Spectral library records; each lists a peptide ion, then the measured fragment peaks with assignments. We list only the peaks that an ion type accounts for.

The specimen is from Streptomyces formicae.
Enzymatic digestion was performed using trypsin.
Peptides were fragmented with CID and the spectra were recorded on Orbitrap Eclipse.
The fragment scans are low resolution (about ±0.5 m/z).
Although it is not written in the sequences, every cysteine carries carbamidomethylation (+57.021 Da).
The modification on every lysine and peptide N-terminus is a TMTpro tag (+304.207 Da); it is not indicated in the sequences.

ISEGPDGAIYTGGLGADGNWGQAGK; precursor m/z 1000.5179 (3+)
418.29	19.32 b(1)
451.30	11.11 y(1)
508.33	44.85 y(2)
579.34	46.02 y(3)
580.34	12.43 y(3)+i
707.54	15.84 y(4)
761.86	14.12 b(13)^2
764.46	71.53 y(5)
765.44	29.74 y(5)+i
796.81	11.82 y(14)^2
818.89	13.57 b(14)^2
846.93	22.33 y(15)^2 or b(15)^2
903.46	9.28 b(6)
928.94	29.71 y(16)^2
950.48	20.25 y(6)
985.25	10.68 y(17)^2
1031.54	28.86 b(8)
1032.47	16.28 b(8)+i
1118.98	100.00 b(20)^2
1121.60	21.01 y(8)
1122.60	12.71 y(8)+i
1144.57	80.66 b(9)
1145.57	48.10 b(9)+i
1236.60	24.60 y(9)
1237.57	23.43 y(9)+i
1247.07	61.38 b(23)^2
1307.65	34.35 y(10) or b(10)
1364.61	32.76 y(11)
1365.70	31.45 y(11)+i
1408.64	24.15 b(11)
1409.60	16.66 b(11)+i
1465.67	10.30 b(12)
1635.79	20.46 b(14)
How sure: 99%

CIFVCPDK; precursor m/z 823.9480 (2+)
451.35	89.55 y(1)
452.23	8.16 y(1)+i
465.20	29.05 b(1)
550.36	10.77 a(2)
566.32	13.04 y(2)
578.33	34.40 b(2)
579.47	5.45 b(2)+i
663.42	90.38 y(3)
697.42	6.37 a(3)
725.38	100.00 b(3)
726.31	12.93 b(3)+i
796.51	16.61 a(4)
805.41	7.91 y(4)-H2O
806.44	17.36 b(4)-H2O or y(4)-NH3
814.98	26.10 p-H2O^2
922.47	27.34 y(5)
956.52	8.41 a(5)
984.53	76.03 b(5)
985.50	15.28 b(5)+i
1069.56	48.61 y(6)
1182.64	21.28 y(7)
1196.59	89.89 b(7)
1197.46	6.47 b(7)+i
How sure: 99%